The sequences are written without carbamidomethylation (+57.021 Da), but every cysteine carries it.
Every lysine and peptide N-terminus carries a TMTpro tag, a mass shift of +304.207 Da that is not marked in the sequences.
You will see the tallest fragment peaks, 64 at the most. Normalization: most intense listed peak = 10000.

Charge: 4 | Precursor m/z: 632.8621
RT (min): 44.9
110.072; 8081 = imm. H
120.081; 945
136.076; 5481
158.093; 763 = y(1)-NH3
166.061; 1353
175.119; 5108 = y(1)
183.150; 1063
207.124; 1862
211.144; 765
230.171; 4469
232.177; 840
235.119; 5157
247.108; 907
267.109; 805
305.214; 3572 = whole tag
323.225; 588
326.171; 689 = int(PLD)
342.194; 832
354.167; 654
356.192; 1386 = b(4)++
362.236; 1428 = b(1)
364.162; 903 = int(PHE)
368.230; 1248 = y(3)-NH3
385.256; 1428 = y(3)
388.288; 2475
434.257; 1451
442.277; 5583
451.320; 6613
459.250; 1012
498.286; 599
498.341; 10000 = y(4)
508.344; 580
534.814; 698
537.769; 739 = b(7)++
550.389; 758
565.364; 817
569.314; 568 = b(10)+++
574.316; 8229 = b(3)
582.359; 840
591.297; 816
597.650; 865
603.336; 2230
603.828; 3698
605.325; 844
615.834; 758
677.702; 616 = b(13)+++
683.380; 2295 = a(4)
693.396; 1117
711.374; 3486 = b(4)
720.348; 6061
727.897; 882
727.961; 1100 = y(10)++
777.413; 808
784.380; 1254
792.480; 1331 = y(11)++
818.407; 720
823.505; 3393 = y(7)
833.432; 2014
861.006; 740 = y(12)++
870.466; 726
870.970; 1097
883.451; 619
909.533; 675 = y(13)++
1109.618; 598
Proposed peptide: GPDHPHEAQKPLDLPIR (very high, 99%)
PTMs: only the fixed ones; Mass error: +1.4 ppm; Share of listed intensity explained: 44%; Bond coverage: 10 of 16; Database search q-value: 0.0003; Source protein: Large ribosomal subunit protein uL13c (RPL13, Q9SYL9); Residues: 217-233; Precursor neutral mass: 2527.419 Da; Residues whose order the peaks leave open: P2-D3, A8-K10, P11-D13, P15-I16

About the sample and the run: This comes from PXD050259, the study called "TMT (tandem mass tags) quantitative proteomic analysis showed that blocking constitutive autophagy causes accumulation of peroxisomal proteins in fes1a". This sample is of Arabidopsis thaliana origin. Sample details: material: seedlings; medium: MS solid medium. The proteins were cleaved with trypsin. The instrument was Q Exactive HF, and the fragmentation method was HCD.